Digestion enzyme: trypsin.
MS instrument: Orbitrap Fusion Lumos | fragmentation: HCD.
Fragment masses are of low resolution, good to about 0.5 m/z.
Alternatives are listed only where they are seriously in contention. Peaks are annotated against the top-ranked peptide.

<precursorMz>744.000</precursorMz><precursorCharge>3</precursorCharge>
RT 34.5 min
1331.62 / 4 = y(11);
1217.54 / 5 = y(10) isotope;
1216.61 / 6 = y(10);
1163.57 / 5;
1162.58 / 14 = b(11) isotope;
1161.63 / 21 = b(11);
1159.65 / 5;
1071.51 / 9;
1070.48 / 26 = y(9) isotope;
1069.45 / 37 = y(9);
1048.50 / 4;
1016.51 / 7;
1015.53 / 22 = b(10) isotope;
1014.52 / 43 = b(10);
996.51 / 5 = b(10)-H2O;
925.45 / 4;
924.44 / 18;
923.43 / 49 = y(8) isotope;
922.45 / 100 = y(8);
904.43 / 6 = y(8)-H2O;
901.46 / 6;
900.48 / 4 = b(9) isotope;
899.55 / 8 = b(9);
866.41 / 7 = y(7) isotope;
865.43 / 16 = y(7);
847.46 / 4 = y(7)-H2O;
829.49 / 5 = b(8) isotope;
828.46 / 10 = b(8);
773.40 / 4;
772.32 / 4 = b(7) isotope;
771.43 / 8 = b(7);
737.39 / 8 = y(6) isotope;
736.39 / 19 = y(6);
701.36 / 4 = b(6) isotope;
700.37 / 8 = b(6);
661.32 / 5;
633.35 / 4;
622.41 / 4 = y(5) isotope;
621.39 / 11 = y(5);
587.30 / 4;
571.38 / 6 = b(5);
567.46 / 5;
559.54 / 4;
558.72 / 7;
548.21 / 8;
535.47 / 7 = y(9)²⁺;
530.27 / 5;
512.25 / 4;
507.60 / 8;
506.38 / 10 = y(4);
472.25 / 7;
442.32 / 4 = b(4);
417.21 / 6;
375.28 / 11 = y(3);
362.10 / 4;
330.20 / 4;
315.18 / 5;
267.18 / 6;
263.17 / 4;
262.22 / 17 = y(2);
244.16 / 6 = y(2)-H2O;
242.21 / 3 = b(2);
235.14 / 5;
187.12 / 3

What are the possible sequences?
LKEAEEAGADFFGEDDMIDK
Estimated probability: 99%
Alternatives: none

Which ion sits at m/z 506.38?
The ion observed at m/z 506.38 is y(4). It represents the last 4 residues (MIDK), charge 1+.

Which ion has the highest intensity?
The ion y(8) gives the peak at m/z 922.45; it corresponds to the last 8 residues (GEDDMIDK), charge 1+.